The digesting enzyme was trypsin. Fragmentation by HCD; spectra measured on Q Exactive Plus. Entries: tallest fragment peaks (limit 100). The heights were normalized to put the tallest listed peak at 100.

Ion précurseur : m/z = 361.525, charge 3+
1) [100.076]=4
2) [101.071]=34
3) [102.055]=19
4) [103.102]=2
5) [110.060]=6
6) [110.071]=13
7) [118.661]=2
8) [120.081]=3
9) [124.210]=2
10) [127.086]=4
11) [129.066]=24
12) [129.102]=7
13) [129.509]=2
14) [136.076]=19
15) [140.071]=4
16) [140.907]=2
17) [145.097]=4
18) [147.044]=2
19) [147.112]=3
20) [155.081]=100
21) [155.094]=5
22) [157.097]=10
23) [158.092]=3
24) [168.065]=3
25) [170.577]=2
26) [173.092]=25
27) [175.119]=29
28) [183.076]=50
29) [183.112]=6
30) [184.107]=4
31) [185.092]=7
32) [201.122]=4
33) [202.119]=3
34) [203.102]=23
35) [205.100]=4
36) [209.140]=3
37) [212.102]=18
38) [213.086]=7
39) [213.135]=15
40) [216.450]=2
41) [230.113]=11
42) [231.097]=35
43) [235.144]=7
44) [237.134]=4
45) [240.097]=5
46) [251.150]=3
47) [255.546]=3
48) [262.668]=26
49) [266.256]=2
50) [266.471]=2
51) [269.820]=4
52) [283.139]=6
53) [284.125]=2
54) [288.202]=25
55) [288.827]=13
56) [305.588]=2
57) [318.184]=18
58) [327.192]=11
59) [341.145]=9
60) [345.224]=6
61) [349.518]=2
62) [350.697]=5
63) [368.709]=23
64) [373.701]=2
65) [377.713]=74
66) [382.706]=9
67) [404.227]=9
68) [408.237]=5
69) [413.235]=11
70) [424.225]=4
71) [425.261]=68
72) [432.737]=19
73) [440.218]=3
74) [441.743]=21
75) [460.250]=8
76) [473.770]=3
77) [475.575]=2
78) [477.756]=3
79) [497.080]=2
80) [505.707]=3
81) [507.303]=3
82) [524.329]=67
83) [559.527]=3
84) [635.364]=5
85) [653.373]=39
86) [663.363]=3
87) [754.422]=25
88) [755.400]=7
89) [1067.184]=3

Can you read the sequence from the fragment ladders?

The 3+ precursor ion, m/z 361.525, has neutral mass 1081.553 Da.

The y series is read from the C-terminus and starts from water plus a proton (19.018):
y1 175.119: +156.101 = R
y2 288.202: +113.083 = L/I
y3 425.261: +137.059 = H
y4 524.329: +99.068 = V
y5 653.373: +129.044 = E
y6 754.422: +101.049 = T
How far from the last y ion to MH+? 328.14 = a gap that this step does not resolve

What the steps support is <gap 328.14>TEVHLR; they leave the rest open. I and L are not distinguished.

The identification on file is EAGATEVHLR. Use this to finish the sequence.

328.14 Da is EAGA, whose residues add up to 328.138.
Whole peptide: calculated 1081.552 Da, measured 1081.553.

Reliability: 99%
Identified fragments: 101.071 is internal-AG-CO | 102.055 is a1 | 110.071 is H immonium | 129.066 is internal-AG | 158.092 is y1-NH3 | 173.092 is a2 | 175.119 is y1 | 183.076 is b2-H2O | 203.102 is internal-TE-CO | 209.140 is internal-VH-CO | 213.086 is internal-TE-H2O | 213.135 is y3²⁺ | 230.113 is a3 | 231.097 is internal-TE | 237.134 is internal-VH | 240.097 is b3-H2O | 251.150 is internal-HL | 262.668 is y4²⁺ | 288.202 is y2 | 318.184 is y5-H2O²⁺ | 327.192 is y5²⁺ | 368.709 is y6-H2O²⁺ | 377.713 is y6²⁺ | 404.227 is y7-H2O²⁺ | 408.237 is y3-NH3 | 413.235 is y7²⁺ | 425.261 is y3 | 432.737 is y8-H2O²⁺ | 441.743 is y8²⁺ | 507.303 is y4-NH3 | 524.329 is y4 | 635.364 is y5-H2O | 653.373 is y5 | 754.422 is y6